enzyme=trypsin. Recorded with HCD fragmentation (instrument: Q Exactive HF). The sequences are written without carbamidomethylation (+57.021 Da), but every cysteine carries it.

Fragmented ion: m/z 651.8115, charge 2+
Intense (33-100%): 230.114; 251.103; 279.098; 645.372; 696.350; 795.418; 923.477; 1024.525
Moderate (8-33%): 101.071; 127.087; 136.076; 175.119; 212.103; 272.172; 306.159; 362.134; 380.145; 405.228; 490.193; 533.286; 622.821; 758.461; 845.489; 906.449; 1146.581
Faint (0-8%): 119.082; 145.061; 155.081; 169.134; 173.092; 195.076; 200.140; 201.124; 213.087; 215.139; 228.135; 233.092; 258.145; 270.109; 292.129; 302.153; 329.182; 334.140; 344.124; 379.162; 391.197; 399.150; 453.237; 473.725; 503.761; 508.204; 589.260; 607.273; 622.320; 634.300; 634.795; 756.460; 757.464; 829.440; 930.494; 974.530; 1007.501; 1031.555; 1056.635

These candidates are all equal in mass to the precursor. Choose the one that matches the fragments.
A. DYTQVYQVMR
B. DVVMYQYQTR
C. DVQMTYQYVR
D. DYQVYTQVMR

The answer is A.

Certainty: 0.99
Interpreted peaks: 101.071 is immonium Q, 136.076 is immonium Y, 175.119 is y1, 200.140 is int. QV-CO, 212.103 is int. TQ-H2O, 228.135 is int. QV, 230.114 is int. TQ, 251.103 is a2, 279.098 is b2, 292.129 is int. YQ, 306.159 is y2, 329.182 is int. TQV, 362.134 is b3-H2O, 380.145 is b3, 391.197 is int. QVY, 405.228 is y3, 490.193 is b4-H2O, 503.761 is y8-H2O^2+, 508.204 is b4, 533.286 is y4, 589.260 is b5-H2O, 607.273 is b5, 696.350 is y5, 795.418 is y6, 906.449 is y7-NH3, 923.477 is y7, 1007.501 is y8-NH3, 1024.525 is y8